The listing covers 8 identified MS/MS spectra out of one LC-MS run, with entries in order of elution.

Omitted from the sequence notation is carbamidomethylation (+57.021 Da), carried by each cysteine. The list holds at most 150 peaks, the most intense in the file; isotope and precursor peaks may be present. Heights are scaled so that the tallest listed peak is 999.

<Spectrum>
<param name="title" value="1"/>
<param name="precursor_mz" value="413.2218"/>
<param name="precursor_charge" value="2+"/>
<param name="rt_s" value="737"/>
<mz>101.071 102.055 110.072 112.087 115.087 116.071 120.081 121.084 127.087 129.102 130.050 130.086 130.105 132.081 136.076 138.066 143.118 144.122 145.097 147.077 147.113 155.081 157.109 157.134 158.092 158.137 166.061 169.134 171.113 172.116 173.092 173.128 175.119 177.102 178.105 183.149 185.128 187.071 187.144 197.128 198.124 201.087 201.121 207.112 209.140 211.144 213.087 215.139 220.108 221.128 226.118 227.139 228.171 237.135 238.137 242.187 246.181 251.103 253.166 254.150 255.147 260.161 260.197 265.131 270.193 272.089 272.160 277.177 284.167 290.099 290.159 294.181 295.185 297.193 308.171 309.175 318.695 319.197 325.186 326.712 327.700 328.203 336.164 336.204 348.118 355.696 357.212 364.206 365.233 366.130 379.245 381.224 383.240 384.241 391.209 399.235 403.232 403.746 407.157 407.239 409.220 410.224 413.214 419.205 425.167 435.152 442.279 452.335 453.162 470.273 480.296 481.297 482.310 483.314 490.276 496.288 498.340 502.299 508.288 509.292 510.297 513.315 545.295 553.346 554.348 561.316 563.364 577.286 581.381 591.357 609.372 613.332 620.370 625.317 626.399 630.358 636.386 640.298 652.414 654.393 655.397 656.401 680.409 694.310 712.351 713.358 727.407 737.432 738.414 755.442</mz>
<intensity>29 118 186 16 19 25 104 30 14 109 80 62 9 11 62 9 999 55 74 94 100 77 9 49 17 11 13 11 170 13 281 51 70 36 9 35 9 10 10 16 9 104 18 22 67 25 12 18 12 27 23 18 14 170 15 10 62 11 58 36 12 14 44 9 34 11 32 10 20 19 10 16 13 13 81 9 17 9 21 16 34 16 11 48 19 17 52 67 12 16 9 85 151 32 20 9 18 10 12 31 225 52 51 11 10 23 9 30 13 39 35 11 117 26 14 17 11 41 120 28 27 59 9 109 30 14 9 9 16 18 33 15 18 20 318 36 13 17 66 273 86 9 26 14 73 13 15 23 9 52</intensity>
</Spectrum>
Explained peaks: 147.113 y1 +K, 260.197 y2 +L, 625.317 y5 +DSY, 712.351 y6 +S, 201.121 b2 +LS, 129.102 y1-H2O, 130.086 y1-NH3, 242.187 y2-H2O, 173.128 a2, 136.076 immonium Y, 130.105 y1-H2O M+1, 713.358 y6 M+1
ID: LSDSYLK, probability 0.85
Explained intensity: 8% | Bonds covered: 4 of 6 | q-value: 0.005 | From protein: rRNA biogenesis protein RRP5 (RRP5, Q05022) | Observed mass: 824.429 Da

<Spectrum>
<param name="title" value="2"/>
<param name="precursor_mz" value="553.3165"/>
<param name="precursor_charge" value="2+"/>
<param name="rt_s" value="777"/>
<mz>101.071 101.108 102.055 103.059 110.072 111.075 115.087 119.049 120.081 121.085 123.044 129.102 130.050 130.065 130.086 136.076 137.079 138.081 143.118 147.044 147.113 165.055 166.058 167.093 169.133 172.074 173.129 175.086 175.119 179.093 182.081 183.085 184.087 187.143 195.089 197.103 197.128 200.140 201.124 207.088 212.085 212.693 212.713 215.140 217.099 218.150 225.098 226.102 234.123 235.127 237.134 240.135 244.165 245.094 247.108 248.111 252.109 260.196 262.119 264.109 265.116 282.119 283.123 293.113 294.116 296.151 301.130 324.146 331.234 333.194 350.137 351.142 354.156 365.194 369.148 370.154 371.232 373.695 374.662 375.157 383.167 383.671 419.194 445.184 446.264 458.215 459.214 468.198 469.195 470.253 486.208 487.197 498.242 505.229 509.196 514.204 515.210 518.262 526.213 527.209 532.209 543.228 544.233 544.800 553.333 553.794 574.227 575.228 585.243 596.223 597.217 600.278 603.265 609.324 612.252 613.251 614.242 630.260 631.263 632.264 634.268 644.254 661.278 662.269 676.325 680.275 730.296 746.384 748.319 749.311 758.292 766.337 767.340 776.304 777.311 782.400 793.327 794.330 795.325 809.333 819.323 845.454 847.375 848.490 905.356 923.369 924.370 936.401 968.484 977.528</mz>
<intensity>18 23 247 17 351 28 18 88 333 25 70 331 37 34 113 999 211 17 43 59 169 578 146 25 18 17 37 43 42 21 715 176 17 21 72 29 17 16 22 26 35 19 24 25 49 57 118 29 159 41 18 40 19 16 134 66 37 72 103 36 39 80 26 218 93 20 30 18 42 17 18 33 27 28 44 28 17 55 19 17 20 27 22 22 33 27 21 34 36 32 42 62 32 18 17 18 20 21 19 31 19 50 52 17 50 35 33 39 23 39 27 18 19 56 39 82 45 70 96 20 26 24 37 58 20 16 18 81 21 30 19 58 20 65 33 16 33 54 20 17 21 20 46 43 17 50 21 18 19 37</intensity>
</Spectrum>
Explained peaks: 147.113 y1 +K, 218.150 y2 +A, 331.234 y3 +L, 848.490 y8, 977.528 y9 +E, 676.325 b6, 129.102 y1-H2O, 130.086 y1-NH3, 200.140 y2-H2O, 201.124 y2-NH3, 240.135 b2-H2O, 101.108 a1, 544.800 precursor-NH3^2, 102.055 immonium E, 120.081 immonium F, 103.059 immonium E M+1, 121.085 immonium F M+1
ID: KEAAEFVLAK, probability 0.90
Explained intensity: 16% | Bonds covered: 6 of 9 | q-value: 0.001 | From protein: 26S proteasome regulatory subunit RPN7 (RPN7, Q06103) | Observed mass: 1104.618 Da

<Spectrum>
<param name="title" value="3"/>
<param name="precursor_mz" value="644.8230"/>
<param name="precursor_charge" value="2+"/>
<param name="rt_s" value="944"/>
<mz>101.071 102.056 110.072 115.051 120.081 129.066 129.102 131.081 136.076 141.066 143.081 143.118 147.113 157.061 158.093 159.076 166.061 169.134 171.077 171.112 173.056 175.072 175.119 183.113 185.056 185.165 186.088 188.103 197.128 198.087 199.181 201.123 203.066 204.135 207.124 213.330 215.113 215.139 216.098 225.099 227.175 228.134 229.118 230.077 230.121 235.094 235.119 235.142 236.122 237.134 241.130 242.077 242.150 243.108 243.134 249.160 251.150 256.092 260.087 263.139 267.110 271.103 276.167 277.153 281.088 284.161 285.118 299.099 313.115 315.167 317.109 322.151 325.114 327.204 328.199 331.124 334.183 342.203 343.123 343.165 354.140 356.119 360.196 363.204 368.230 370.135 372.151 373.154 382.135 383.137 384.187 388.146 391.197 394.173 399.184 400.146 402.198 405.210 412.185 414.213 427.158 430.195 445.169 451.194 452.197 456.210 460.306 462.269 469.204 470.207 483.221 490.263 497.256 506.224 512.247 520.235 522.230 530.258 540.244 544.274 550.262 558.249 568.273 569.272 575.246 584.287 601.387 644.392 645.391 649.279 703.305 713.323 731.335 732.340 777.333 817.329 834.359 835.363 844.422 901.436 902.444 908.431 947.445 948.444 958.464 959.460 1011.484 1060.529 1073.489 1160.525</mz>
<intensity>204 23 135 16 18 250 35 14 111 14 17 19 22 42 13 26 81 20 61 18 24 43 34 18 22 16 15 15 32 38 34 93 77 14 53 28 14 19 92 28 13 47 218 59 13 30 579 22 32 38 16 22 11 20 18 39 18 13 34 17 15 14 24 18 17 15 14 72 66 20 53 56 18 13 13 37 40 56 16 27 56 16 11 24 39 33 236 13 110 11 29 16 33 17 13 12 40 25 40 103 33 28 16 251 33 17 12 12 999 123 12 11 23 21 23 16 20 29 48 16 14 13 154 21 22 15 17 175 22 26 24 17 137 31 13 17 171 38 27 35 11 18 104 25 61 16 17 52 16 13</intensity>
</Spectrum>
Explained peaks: 175.119 y1 +R, 276.167 y2 +T, 405.210 y3 +E, 520.235 y4 +D, 649.279 y5 +E, 777.333 y6 +Q, 834.359 y7 +G, 947.445 y8 +L, 1060.529 y9 +I, 229.118 b2 +VE, 342.203 b3 +I, 158.093 y1-NH3, 817.329 y7-NH3, 201.123 a2, 101.071 immonium Q, 102.056 immonium E, 230.121 b2 M+1, 835.363 y7 M+1, 948.444 y8 M+1
ID: VEILGQEDETR, probability 0.90
Explained intensity: 15% | Bonds covered: 9 of 10 | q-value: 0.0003 | From protein: Retrograde regulation protein 2 (RTG2, P32608) | Observed mass: 1287.631 Da

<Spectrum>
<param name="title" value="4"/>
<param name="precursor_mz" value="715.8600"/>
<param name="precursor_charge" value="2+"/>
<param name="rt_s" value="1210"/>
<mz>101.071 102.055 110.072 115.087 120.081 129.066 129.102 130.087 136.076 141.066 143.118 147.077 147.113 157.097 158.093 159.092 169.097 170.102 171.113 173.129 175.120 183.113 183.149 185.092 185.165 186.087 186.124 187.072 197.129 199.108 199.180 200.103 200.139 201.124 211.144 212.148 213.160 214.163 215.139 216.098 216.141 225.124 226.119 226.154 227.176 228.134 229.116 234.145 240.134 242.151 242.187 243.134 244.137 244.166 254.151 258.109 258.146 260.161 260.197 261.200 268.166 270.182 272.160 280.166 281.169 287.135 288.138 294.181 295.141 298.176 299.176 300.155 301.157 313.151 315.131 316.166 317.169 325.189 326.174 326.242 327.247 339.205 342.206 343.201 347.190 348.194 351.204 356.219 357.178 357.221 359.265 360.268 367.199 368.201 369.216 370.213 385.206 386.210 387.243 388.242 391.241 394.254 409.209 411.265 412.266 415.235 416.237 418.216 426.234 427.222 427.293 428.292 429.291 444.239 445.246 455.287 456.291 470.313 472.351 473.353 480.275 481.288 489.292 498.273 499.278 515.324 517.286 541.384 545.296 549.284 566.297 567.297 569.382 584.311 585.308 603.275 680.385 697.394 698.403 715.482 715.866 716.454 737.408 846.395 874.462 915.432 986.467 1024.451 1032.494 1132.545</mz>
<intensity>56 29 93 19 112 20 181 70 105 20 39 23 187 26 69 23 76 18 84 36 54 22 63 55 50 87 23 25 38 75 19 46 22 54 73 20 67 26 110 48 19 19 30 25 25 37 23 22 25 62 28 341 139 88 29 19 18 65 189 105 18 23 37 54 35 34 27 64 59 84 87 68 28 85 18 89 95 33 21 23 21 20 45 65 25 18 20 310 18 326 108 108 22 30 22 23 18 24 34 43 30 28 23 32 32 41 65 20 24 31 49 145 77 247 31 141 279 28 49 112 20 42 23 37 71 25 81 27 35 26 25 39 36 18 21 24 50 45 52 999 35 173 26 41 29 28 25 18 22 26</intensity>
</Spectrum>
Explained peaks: 147.113 y1 +K, 294.181 y2 +F, 680.385 y5 +CIL, 737.408 y6 +G, 874.462 y7 +H, 1132.545 y9 +EE, 186.087 b2 +NA, 299.176 b3 +L, 1024.451 b9, 129.102 y1-H2O, 130.087 y1-NH3, 986.467 y8-NH3, 158.093 a2, 102.055 immonium E, 110.072 immonium H, 120.081 immonium F
ID: NALEEHGCILFK, probability 0.90
Explained intensity: 12% | Bonds covered: 8 of 11 | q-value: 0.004 | From protein: NAD-specific glutamate dehydrogenase (GDH2, P33327) | Observed mass: 1429.705 Da

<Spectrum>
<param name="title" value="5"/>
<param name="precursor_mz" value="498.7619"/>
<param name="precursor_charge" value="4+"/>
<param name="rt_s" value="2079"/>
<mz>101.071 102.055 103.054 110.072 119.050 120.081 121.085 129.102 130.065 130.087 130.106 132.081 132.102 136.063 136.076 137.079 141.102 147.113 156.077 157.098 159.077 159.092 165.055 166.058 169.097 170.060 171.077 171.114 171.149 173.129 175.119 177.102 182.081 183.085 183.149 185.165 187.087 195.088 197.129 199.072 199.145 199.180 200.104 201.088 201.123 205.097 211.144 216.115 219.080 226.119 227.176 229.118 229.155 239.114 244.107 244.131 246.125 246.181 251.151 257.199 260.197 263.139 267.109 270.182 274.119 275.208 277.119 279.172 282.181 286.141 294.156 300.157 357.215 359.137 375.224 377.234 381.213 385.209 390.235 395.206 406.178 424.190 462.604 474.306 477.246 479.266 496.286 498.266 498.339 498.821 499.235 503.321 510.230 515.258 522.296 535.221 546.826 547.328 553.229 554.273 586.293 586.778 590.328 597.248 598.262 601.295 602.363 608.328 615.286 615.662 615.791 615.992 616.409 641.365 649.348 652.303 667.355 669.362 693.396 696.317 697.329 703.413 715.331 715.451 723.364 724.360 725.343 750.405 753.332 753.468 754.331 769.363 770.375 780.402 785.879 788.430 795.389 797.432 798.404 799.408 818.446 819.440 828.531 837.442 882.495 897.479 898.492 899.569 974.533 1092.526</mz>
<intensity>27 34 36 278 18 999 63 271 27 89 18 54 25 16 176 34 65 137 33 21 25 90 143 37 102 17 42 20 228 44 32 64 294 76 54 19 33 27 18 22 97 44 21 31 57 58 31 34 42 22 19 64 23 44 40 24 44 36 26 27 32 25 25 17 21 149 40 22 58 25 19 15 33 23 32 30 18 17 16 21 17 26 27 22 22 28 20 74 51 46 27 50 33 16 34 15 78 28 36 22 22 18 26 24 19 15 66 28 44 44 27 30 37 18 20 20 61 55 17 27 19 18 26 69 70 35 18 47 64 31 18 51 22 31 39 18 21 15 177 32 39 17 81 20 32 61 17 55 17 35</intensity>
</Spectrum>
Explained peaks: 147.113 y1 +K, 275.208 y2 +K, 390.235 y3 +D, 503.321 y4 +I, 616.409 y5 +I, 753.468 y6 +H, 377.234 y6^2, 882.495 y7 +E, 546.826 y9^2 +PI, 693.396 y12^2 +HGV, 462.604 y12^3, 496.286 y13^3 +T, 615.662 y16^3 +GWD, 205.097 b2 +FG, 129.102 y1-H2O, 130.087 y1-NH3, 257.199 y2-H2O, 187.087 b2-H2O, 1092.526 b10-H2O, 177.102 a2, 294.156 HGV internal, 357.215 IDK internal, 359.137 GWD internal, 395.206 THGV internal, 477.246 PIEH internal, 479.266 HIID internal, 590.328 PIEHI internal, 703.413 PIEHII internal, 102.055 immonium E, 110.072 immonium H, 120.081 immonium F, 159.092 immonium W, 121.085 immonium F M+1, 130.106 y1-H2O M+1, 547.328 y9^2 M+1, 615.992 y16^3 M+1
ID: FGWDTHGVPIEHIIDKK, probability 0.99
Explained intensity: 39% | Bonds covered: 12 of 16 | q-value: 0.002 | From protein: Isoleucine--tRNA ligase, cytoplasmic (ILS1, P09436) | Observed mass: 1991.018 Da
Apparently also in the isolation window: VVEFFEVK [z=2] - 199.145 b2, 246.181 y2, 375.224 y3, 522.296 y4, 669.362 y5, 798.404 y6, 897.479 y7

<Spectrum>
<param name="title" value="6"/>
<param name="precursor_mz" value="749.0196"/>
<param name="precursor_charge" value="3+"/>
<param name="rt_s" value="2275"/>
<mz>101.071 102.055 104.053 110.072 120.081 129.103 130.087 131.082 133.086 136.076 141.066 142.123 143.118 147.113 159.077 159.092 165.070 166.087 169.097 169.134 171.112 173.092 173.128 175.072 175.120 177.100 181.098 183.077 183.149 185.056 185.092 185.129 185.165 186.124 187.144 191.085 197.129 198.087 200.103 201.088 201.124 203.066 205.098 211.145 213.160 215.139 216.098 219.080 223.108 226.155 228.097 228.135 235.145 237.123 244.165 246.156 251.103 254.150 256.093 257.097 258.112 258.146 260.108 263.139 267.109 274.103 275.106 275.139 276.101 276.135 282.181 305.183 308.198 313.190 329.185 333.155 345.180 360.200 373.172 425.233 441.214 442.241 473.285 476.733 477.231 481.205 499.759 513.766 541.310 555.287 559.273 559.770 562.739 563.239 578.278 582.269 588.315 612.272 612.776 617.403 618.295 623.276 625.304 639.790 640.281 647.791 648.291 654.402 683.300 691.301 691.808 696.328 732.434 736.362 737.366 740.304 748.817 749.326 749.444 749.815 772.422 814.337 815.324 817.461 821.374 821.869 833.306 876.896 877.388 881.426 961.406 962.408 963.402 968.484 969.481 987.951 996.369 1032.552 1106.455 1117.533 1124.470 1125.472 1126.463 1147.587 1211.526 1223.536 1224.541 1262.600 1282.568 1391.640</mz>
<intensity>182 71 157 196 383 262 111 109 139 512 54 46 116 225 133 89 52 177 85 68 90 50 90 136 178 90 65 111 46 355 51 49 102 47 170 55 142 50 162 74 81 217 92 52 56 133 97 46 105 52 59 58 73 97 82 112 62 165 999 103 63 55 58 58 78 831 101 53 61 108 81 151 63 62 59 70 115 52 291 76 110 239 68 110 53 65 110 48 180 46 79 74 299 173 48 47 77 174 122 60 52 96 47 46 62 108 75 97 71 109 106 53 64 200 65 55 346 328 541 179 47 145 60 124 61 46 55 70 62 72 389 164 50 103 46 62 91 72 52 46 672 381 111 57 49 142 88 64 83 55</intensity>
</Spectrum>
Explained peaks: 147.113 y1 +K, 305.183 y3 +SA, 442.241 y4 +H, 541.310 y5 +V, 654.402 y6 +I, 817.461 y7 +Y, 1032.552 y9 +SQ, 1147.587 y10 +D, 1262.600 y11 +D, 1391.640 y12 +E, 696.328 y12^2, 821.374 y14^2 +SY, 159.077 b2 +GT, 329.185 b4 +IG, 129.103 y1-H2O, 130.087 y1-NH3, 201.124 y2-NH3, 876.896 y15-NH3^2, 141.066 b2-H2O, 254.150 b3-H2O, 131.082 a2, 244.165 a3, 333.155 GFQ internal, 101.071 immonium Q, 102.055 immonium E, 110.072 immonium H, 120.081 immonium F, 136.076 immonium Y, 821.869 y14^2 M+1
ID: GTIGFQSYEDDSQYIVHSAK, probability 0.99
Explained intensity: 21% | Bonds covered: 13 of 19 | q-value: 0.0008 | From protein: Pre-mRNA-processing factor 19 (PRP19, P32523) | Observed mass: 2244.037 Da

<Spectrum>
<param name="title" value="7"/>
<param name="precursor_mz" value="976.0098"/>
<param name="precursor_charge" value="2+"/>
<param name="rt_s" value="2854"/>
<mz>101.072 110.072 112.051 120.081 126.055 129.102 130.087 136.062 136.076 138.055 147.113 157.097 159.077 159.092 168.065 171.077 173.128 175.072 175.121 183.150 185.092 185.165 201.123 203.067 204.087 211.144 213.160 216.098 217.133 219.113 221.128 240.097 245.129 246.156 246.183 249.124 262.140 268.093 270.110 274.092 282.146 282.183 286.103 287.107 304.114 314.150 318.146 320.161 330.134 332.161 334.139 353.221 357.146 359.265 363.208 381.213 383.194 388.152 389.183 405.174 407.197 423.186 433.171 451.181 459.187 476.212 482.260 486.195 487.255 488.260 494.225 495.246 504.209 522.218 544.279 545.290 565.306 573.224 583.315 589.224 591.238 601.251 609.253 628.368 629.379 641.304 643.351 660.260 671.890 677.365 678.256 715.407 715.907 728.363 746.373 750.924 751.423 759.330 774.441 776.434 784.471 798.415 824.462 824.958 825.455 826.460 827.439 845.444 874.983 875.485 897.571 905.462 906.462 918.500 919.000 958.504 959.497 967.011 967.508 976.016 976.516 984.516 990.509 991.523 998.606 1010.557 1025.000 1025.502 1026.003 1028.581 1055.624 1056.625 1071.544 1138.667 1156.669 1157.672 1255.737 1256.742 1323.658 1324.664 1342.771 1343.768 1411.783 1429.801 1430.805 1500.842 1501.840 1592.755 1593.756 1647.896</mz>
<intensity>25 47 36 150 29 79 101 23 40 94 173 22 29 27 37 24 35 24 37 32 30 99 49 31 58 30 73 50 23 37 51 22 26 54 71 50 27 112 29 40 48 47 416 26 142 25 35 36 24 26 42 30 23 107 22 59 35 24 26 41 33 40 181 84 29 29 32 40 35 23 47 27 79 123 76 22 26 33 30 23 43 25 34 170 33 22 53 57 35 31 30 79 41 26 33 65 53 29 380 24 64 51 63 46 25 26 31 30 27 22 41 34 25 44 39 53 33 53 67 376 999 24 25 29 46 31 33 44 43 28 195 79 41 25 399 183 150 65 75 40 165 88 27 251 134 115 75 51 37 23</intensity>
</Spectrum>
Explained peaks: 147.113 y1 +K, 246.183 y2 +V, 359.265 y3 +L, 628.368 y6 +PGD, 784.471 y7 +R, 998.606 y9 +TL, 1055.624 y10 +G, 1156.669 y11 +T, 1255.737 y12 +V, 1342.771 y13 +S, 671.890 y13^2, 1429.801 y14 +S, 715.407 y14^2, 1500.842 y15 +A, 750.924 y15^2, 1647.896 y16 +F, 824.462 y16^2, 874.983 y17^2 +T, 918.500 y18^2 +S, 203.067 b2 +DS, 304.114 b3 +T, 451.181 b4 +F, 522.218 b5 +A, 609.253 b6 +S, 1323.658 b13, 1592.755 b16 +PGD, 129.102 y1-H2O, 130.087 y1-NH3, 1138.667 y11-H2O, 1411.783 y14-H2O, 286.103 b3-H2O, 433.171 b4-H2O, 504.209 b5-H2O, 591.238 b6-H2O, 175.072 a2, 423.186 a4, 494.225 a5, 967.011 precursor-H2O^2, 976.016 precursor^2, 159.077 AS internal, 173.128 VT-CO internal, 185.165 LV-CO internal, 201.123 VT internal, 213.160 LV internal, 219.113 FA internal, 221.128 TF-CO internal, 249.124 TF internal, 270.110 PGD internal, 320.161 TFA internal, 383.194 PGDL internal, 482.260 PGDLV internal, 120.081 immonium F, 287.107 b3-H2O M+1, 715.907 y14^2 M+1, 751.423 y15^2 M+1, 824.958 y16^2 M+1, 825.455 y16^2 M+2, 875.485 y17^2 M+1, 919.000 y18^2 M+1, 967.508 precursor-H2O^2 M+1, 1056.625 y10 M+1, 1157.672 y11 M+1, 1256.742 y12 M+1, 1324.664 b13 M+1, 1343.768 y13 M+1, 1430.805 y14 M+1, 1501.840 y15 M+1, 1593.756 b16 M+1
ID: DSTFASSVTGTLRPGDLVK, probability 0.99
Explained intensity: 59% | Bonds covered: 15 of 18 | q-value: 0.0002 | From protein: Probable metalloprotease ARX1 (ARX1, Q03862) | Observed mass: 1950.005 Da

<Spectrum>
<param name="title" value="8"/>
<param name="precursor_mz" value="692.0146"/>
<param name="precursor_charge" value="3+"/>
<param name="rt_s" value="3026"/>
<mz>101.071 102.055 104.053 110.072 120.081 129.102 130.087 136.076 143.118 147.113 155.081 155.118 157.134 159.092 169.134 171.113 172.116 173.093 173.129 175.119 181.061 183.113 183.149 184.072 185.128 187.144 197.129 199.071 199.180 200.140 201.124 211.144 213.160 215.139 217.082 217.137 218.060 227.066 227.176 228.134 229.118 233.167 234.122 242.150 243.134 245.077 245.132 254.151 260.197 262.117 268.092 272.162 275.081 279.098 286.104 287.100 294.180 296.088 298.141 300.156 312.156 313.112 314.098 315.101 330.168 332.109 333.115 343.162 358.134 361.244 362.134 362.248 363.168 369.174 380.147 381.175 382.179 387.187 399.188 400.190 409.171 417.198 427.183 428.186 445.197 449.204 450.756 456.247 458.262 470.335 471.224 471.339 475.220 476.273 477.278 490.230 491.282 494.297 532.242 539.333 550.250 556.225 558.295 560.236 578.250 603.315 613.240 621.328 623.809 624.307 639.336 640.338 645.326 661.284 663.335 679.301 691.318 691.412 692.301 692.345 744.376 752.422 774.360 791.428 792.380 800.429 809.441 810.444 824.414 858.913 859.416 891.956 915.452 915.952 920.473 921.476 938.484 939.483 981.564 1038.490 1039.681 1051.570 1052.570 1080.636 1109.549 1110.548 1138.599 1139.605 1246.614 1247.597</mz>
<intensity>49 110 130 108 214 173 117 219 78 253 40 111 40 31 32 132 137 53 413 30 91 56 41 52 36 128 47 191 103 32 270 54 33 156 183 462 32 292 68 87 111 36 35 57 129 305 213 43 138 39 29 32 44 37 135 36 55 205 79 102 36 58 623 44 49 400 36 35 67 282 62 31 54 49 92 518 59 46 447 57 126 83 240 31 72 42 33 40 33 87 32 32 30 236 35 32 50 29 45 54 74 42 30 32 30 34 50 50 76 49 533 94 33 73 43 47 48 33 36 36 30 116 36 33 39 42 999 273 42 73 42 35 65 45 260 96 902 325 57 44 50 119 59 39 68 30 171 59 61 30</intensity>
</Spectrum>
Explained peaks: 147.113 y1 +K, 294.180 y2 +F, 494.297 y4 +LS, 824.414 y7 +SNE, 1109.549 y10 +AVD, 1246.614 y11 +H, 623.809 y11^2, 744.376 y14^2 +GAI, 858.913 y16^2 +ND, 915.452 y17^2 +I, 245.132 b2 +ML, 129.102 y1-H2O, 130.087 y1-NH3, 217.137 a2, 102.055 immonium E, 104.053 immonium M, 110.072 immonium H, 120.081 immonium F, 624.307 y11^2 M+1, 859.416 y16^2 M+1, 915.952 y17^2 M+1, 1110.548 y10 M+1
ID: MLINDGAIHAVDSNELSFK, probability 0.90
Explained intensity: 15% | Bonds covered: 9 of 18 | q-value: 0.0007 | From protein: Elongation factor G, mitochondrial (MEF1, P25039) | Observed mass: 2073.022 Da
Apparently also in the isolation window: EDSIEGIYDTLK [z=2] - 245.077 b2, 260.197 y2, 332.109 b3, 361.244 y3, 476.273 y4, 639.336 y5, 752.422 y6, 809.441 y7, 938.484 y8, 1051.570 y9, 1138.599 y10

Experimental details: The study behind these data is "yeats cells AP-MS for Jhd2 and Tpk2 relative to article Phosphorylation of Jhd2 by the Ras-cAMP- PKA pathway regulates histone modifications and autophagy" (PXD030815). Taxon: Saccharomyces cerevisiae. Yeast grown in YPD to OD600 1.0; bead-beater lysis; anti-FLAG or IgG bead pull-down of tagged bait; on-bead reduction, alkylation, trypsin digestion; C18 desalting; nanoLC (PepMap C18, 70 min gradient) on Q Exactive HF, DDA; Proteome Discoverer search with phosphosites. Proteins were proteolysed with trypsin. The instrument was Q Exactive HF, and the fragmentation method was HCD.